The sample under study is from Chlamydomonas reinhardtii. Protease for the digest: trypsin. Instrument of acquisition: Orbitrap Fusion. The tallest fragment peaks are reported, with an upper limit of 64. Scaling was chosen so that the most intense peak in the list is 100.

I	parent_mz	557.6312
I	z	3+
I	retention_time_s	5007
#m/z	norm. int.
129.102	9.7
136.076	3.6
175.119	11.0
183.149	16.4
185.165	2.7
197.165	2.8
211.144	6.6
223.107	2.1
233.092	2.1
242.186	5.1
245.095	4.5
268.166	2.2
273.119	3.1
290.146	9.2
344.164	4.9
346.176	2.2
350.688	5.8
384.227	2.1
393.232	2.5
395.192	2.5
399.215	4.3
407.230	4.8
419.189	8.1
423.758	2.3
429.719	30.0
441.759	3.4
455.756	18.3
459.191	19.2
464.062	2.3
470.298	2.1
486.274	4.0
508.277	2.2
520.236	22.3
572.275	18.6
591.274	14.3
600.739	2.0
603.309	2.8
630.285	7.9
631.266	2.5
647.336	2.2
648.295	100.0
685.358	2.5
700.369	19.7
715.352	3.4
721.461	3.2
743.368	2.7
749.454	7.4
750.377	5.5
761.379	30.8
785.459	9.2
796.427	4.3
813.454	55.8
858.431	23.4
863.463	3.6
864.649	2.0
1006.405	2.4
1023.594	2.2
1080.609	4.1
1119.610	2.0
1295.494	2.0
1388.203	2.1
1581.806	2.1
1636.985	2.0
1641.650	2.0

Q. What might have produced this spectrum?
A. KIPM[Oxidation]VDLPLGATEDR
Confidence in the match: high
Could also be: n/a

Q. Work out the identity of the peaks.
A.
| m/z | ion |
|---|---|
| 648.295 | y6 |
| 813.454 | b7 |
| 761.379 | y7 |
| 429.719 | y8 2+ |
| 858.431 | y8 |
| 520.236 | y4 |
| 700.369 | b6 |
| 459.191 | int(PM[Oxidation]VD) |
| 572.275 | int(PM[Oxidation]VDL) |
| 455.756 | b8 2+ |
| 183.149 | int(IP-CO) |
| 591.274 | y5 |
| 175.119 | y1 |
| 785.459 | a7 |
| 290.146 | y2 |
| 419.189 | y3 |
| 630.285 | y6-H2O |
| 749.454 | b7-CH4SO |
| 211.144 | int(IP) |
| 350.688 | b6 2+ |
| 242.186 | b2 |
| 344.164 | int(PM[Oxidation]V) |
| 407.230 | b7 2+ |
| 245.095 | int(PM[Oxidation]) |
| 796.427 | b7-NH3 |
| 1080.609 | b10 |
| 486.274 | b4 |
| 715.352 | y13 2+ |
| 273.119 | y2-NH3 |
| 743.368 | y7-H2O |
| 631.266 | y6-NH3 |
| 268.166 | int(PLG) |
| 1023.594 | b9 |

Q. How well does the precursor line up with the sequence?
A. Since the calculated m/z is 557.6309, the error works out to +0.5 ppm.

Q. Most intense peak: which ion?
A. The ion observed at m/z 648.295 is y6. It represents the last 6 residues (GATEDR), charge 1+.

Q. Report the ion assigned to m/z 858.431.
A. Ion: y8. m/z: 858.431. Corresponds to the last 8 residues (PLGATEDR), charge 1+.

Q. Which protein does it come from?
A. Magnesium-chelatase subunit ChlI, chloroplastic (CHLI, Q94FT3), residues 168 to 182; the same sequence is also encoded elsewhere (other genes: 1).